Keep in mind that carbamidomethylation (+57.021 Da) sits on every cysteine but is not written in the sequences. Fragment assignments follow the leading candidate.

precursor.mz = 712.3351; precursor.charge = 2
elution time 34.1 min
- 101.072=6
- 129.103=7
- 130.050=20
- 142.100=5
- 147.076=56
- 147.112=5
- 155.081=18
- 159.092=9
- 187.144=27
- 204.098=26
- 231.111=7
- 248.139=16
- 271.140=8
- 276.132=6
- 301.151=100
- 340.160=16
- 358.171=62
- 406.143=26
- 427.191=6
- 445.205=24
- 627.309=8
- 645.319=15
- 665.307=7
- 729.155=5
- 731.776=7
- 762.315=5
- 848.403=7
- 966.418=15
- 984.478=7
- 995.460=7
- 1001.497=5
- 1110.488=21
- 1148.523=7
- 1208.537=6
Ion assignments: 101.072 a1, 130.050 y1-NH3, 147.076 y1, 155.081 int GP, 204.098 y2, 248.139 a2, 276.132 b2, 301.151 y3, 340.160 y4-H2O, 358.171 y4, 406.143 b3-NH3, 427.191 y5-H2O, 445.205 y5, 627.309 y7-H2O, 645.319 y7, 762.315 b5-NH3, 984.478 y9-NH3, 1001.497 y9, 1148.523 y10
Match: QFM[+15.9949]NK[+114.0429]SLSGPGQ, almost certain, 99%
Mods: oxidation on M3 and a diglycine remnant of ubiquitin on K5
Error: -0.4 ppm
Intensity explained: 75%
Species: Mus musculus
Residues whose order the peaks leave open: Q1-F2, N4-K5, S6-L7

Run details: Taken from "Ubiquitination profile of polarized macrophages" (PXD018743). Species of origin: Mus musculus. Sample details: material: macrophages; treatment: lipopolysaccharide; extract: K-ε-GG ubiquitin remnant peptide enrichment. Proteins were proteolysed with trypsin. Acquisition: HCD on Q Exactive.